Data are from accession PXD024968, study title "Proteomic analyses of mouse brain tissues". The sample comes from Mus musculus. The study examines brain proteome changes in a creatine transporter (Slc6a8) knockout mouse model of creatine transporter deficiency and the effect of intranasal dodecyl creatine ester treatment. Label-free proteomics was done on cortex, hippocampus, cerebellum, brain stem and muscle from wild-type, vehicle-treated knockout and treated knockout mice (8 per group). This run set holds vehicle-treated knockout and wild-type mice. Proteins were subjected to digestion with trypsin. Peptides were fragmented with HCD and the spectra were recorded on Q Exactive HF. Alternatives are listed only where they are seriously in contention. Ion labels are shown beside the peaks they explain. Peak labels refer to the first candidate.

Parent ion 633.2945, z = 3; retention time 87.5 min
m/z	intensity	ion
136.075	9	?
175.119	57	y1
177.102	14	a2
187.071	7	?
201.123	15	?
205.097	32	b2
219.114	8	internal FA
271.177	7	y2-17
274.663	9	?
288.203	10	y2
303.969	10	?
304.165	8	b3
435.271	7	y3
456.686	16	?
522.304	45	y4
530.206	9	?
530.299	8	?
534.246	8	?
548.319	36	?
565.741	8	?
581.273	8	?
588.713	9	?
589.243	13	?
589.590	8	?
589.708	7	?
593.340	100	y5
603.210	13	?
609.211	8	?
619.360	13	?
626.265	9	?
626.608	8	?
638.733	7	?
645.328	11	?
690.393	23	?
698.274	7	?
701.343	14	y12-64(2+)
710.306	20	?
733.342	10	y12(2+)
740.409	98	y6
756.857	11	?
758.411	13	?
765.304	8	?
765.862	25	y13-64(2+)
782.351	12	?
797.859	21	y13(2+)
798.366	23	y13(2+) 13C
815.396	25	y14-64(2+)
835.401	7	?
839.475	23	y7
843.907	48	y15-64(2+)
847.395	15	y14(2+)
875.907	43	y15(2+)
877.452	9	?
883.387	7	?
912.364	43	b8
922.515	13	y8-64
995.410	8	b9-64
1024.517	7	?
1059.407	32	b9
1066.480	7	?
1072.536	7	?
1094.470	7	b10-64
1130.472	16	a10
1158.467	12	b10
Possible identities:
* FGVEQDVDM[+15.9949]VFASFIR, carrying a sodium ion in place of a proton (+21.982 Da) at an undetermined site (probable)
Organism: Mus musculus